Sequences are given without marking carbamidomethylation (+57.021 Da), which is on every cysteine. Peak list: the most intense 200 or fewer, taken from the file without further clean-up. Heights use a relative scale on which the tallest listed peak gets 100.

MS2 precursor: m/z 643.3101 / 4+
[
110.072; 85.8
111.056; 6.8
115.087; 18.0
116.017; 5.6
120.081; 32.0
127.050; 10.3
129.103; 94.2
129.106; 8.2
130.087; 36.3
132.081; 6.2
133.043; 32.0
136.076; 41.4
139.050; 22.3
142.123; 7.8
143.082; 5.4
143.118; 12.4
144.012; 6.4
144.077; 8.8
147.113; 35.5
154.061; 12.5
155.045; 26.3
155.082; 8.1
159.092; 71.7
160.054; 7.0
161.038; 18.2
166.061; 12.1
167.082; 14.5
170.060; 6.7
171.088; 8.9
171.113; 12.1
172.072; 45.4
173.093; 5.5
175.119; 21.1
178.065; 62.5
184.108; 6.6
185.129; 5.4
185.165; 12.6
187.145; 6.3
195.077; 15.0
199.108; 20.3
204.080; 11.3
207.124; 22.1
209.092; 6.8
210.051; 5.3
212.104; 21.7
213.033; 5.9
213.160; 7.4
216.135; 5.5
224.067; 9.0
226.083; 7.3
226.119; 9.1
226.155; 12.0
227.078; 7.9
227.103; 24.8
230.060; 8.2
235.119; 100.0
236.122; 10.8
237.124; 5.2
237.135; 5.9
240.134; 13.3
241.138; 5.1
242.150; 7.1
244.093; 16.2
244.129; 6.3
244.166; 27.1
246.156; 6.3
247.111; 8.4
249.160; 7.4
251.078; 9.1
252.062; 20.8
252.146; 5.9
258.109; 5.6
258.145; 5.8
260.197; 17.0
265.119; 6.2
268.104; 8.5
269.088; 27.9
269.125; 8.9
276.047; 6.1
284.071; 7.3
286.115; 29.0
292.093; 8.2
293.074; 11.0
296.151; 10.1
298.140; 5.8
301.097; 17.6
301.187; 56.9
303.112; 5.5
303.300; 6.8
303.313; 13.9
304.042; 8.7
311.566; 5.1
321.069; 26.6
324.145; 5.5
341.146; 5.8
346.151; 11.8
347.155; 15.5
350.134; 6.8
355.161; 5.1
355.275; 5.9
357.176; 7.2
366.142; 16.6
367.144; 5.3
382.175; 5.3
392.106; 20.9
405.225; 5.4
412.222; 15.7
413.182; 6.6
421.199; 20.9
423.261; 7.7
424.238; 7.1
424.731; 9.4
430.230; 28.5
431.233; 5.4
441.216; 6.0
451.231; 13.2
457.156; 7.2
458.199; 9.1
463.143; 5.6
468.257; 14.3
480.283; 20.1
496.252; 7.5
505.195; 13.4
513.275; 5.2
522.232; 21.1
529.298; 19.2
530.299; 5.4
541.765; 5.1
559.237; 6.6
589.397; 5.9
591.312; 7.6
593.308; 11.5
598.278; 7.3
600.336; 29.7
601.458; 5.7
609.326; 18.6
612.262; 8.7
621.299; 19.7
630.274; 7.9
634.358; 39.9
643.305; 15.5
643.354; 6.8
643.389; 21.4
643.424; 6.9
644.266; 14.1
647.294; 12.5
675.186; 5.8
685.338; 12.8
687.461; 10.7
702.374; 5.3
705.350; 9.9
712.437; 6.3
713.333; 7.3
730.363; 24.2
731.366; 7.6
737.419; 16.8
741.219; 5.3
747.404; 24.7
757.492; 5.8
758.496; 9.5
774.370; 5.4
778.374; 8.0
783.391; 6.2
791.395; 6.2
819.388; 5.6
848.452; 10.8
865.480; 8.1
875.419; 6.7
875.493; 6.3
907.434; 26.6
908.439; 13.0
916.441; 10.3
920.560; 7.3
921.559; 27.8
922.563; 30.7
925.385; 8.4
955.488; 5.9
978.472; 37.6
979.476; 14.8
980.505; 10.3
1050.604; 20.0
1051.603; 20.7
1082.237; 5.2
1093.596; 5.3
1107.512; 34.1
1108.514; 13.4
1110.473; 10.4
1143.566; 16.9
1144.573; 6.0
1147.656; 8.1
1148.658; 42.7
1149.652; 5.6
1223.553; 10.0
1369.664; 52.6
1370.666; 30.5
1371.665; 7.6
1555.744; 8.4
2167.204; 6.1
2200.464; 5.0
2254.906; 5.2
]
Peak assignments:
| m/z | ion |
|---|---|
| 147.113 | y1 +K |
| 260.197 | y2 +L |
| 423.261 | y3 +Y |
| 480.283 | y4 +G |
| 609.326 | y5 +E |
| 737.419 | y6 +K |
| 865.480 | y7 +Q |
| 980.505 | y8 +D |
| 1143.566 | y9 +Y |
| 1369.664 | y11 +PE |
| 685.338 | y11^2 |
| 1555.744 | y12 +W |
| 778.374 | y12^2 |
| 819.388 | y22^3 |
| 172.072 | b2 +NG |
| 286.115 | b3 +N |
| 129.103 | y1-18 |
| 130.087 | y1-17 |
| 591.312 | y5-18 |
| 848.452 | y7-17 |
| 424.238 | y7-18^2 |
| 424.731 | y7-17^2 |
| 154.061 | b2-18 |
| 155.045 | b2-17 |
| 268.104 | b3-18 |
| 269.088 | b3-17 |
| 366.142 | b4-17 |
| 144.077 | a2 |
| 643.305 | precursor^4 |
| 269.125 | int GNP |
| 350.134 | int EGY |
| 405.225 | int GLPH |
| 413.182 | int WPE |
| 421.199 | int PHW |
| 496.252 | int PNGGGL |
| 505.195 | int PEYD |
| 647.294 | int PHWPE |
| 110.072 | imm. H |
| 136.076 | imm. Y |
| 159.092 | imm. W |
| 367.144 | b4-17 M+1 |
| 1144.573 | y9 M+1 |
| 1370.666 | y11 M+1 |
| 1371.665 | y11 M+2 |
Leading candidate: NGNPNGGGLPHWPEYDQKEGYLK - 99%
Molecular formula: C115H164N32O36
Calculated mass: 2569.1986 Da
Precursor mass error: +4.9 ppm
Intensity explained: 32%
Bonds covered: 14 of 22
From protein: Carboxylesterase 1D (Ces1d, Q8VCT4)
Residues: 504-526
Organism: Mus musculus
Likely also present: CCAADDKEACFAVEGPK/3 at m/z 643.28, with y2 244.166, y3 301.187, b2 321.069, b3 392.106, y4 430.230, b4 463.143, y5 529.298, y6 600.336, y7 747.404, y8 907.434, y9 978.472, y10 1107.512

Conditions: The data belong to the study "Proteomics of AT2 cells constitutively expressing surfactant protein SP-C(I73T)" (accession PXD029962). Derived from Mus musculus. The sample: strain: C57BL/6J; material: isolated lung alveolar type 2 cells; genotype: Sftpc I73T knock-in with Emc3 deletion in AT2 cells (I73T/CreERT;Emc3 flox/flox). Cleaved with trypsin. The instrument was Q Exactive HF, and the fragmentation method was HCD.